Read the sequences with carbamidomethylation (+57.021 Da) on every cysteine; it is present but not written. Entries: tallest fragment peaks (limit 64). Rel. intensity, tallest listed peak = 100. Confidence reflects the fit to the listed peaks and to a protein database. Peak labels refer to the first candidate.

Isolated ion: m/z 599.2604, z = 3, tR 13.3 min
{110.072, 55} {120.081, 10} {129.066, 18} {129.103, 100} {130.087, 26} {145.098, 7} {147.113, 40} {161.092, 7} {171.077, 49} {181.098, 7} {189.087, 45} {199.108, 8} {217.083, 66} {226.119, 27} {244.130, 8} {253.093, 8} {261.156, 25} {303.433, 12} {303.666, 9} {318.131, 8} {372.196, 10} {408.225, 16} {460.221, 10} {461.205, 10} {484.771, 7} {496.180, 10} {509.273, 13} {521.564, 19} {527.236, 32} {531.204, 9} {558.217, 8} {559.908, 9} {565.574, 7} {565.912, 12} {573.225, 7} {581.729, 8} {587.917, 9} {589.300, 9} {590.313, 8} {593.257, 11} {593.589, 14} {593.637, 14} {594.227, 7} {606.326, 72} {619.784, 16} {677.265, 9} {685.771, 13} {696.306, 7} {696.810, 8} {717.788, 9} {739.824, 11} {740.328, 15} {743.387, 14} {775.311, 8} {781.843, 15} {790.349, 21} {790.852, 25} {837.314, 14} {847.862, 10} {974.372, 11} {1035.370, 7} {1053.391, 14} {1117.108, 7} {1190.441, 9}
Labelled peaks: y1-H2O = 129.103, y5 = 606.326, b2 = 217.083, immonium H = 110.072, a2 = 189.087, y1 = 147.113, y13^3+ = 527.236, y1-NH3 = 130.087, y2 = 261.156, y13^2+ isotope = 790.852, y13^2+ = 790.349, y3 = 408.225, y10^2+ = 619.784, y12^2+ isotope = 740.328, y13-NH3^2+ = 781.843, prec-NH3^3+ = 593.589, y6 = 743.387, b9 = 1053.391, b12-H2O^2+ = 685.771, y4 = 509.273, y14^3+ isotope = 565.912, prec-H2O^3+ = 593.257, y12^2+ = 739.824, immonium F = 120.081, y6^2+ = 372.196, y14^2+ = 847.862, int HDQD = 496.180, int PTFN = 460.221, b6-H2O = 677.265, y5^2+ = 303.666, y5-NH3 = 589.300, b10 = 1190.441, y2-NH3 = 244.130, y11^2+ isotope = 696.810, b3 = 318.131, int HD = 253.093, int PT = 199.108, b5 = 558.217, y11^2+ = 696.306, y14^3+ = 565.574, b9-H2O = 1035.370, int PT-H2O = 181.098
Sequence: TDTSH[Oxidation]HDQDHPTFNK (prob. 90%)
Formula: C74H106N24O29; Theoretical neutral mass: 1794.7558 Da; Mass error: +2.0 ppm; Explained intensity: 75%; Backbone bonds with an ion: 11 of 14; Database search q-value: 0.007; Protein: Alpha-1-antitrypsin (SERPINA1, P01009); Precursor neutral mass: 1794.759 Da

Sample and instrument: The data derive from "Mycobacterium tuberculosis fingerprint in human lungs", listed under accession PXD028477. The study covers Homo sapiens and Mycobacterium tuberculosis H37Rv. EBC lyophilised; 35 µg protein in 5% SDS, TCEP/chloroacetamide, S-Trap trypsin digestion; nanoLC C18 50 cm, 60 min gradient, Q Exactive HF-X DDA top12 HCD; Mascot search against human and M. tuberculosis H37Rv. Recorded for this sample: material: exhaled breath condensate; extract: total protein, trypsin digest. The peptides result from digestion with trypsin. Instrument of acquisition: Q Exactive HF-X.